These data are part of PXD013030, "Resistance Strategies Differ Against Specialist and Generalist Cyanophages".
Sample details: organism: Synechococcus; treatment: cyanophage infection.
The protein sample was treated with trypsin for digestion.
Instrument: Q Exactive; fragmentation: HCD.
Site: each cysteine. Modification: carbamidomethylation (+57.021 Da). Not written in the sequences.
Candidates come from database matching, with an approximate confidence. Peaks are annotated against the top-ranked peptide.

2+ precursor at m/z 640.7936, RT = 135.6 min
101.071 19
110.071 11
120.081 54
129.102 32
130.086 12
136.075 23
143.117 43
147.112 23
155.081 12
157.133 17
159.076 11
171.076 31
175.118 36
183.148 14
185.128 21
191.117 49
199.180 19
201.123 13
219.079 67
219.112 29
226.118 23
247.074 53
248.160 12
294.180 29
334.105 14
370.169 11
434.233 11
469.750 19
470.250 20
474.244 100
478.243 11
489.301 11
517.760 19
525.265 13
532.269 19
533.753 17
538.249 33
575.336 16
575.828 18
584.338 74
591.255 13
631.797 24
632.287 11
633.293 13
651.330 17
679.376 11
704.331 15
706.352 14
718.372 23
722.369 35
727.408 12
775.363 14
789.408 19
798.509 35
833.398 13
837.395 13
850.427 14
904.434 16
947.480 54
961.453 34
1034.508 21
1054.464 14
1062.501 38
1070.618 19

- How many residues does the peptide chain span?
  11 residues.

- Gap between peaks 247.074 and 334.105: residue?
  The interval measures 87.031 and matches serine (S), residue mass 87.032.

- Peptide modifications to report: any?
  Yes, specifically deamidation on N8.

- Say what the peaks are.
  101.071 is immonium Q; 120.081 is immonium F; 129.102 is y1-H2O; 130.086 is y1-NH3; 147.112 is y1; 219.079 is a2; 247.074 is b2; 294.180 is y2; 334.105 is b3; 474.244 is y8^2; 517.760 is y9^2; 525.265 is int PQALN[Deamidated]; 538.249 is y4; 651.330 is y5; 722.369 is y6; 833.398 is y7-NH3; 850.427 is y7; 947.480 is y8; 1034.508 is y9

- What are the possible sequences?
  DMSPQALN[Deamidated]EFK, probability 0.95